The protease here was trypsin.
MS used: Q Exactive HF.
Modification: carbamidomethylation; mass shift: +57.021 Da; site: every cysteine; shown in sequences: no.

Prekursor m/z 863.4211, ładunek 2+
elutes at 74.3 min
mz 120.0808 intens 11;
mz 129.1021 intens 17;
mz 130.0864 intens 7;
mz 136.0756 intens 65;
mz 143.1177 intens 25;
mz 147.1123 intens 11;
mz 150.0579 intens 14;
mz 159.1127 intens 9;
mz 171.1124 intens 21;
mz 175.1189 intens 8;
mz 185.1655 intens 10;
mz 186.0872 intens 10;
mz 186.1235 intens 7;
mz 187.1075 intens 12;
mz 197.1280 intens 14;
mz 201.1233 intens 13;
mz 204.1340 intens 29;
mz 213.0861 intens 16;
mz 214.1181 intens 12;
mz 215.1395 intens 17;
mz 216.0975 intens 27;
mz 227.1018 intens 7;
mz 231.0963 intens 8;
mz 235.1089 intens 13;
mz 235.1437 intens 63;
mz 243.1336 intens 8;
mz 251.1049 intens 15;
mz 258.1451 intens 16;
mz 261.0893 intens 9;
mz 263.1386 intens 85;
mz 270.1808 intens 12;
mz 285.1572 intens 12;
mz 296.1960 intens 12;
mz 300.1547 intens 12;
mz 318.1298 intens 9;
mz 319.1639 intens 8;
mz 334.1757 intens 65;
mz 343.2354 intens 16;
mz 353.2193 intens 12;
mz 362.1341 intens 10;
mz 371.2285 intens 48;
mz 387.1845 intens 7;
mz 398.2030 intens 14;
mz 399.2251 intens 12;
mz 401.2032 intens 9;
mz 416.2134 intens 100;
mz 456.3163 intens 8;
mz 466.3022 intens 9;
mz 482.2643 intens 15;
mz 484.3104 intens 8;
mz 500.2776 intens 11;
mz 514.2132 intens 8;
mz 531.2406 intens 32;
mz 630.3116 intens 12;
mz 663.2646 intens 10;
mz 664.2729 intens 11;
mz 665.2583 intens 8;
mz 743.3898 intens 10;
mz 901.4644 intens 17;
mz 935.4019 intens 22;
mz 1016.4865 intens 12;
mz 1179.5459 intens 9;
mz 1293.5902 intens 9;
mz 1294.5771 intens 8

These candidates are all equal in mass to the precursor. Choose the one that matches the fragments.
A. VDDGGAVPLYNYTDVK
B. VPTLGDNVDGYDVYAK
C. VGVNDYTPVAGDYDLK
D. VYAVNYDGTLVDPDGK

(D)
Number of matched b and y ions: 1 for A, 2 for B, 2 for C and 13 for D.

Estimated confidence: very strong
Fragment annotation:
129.1021  y1-H2O
130.0864  y1-NH3
136.0756  imm. Y
143.1177  int(AV-CO)
147.1123  y1
171.1124  int(AV)
186.1235  y2-H2O
187.1075  y2-NH3
197.1280  int(TL-H2O)
204.1340  y2
213.0861  int(DP)
214.1181  int(VN)
215.1395  int(TL)
235.1089  int(YA)
235.1437  a2
263.1386  b2
285.1572  int(AVN)
319.1639  y3
334.1757  b3
371.2285  int(GTLV)
387.1845  int(DGTL)
398.2030  y4-H2O
416.2134  y4
514.2132  y5-NH3
531.2406  y5
630.3116  y6
743.3898  y7
901.4644  y9
1016.4865  y10
1179.5459  y11
1293.5902  y12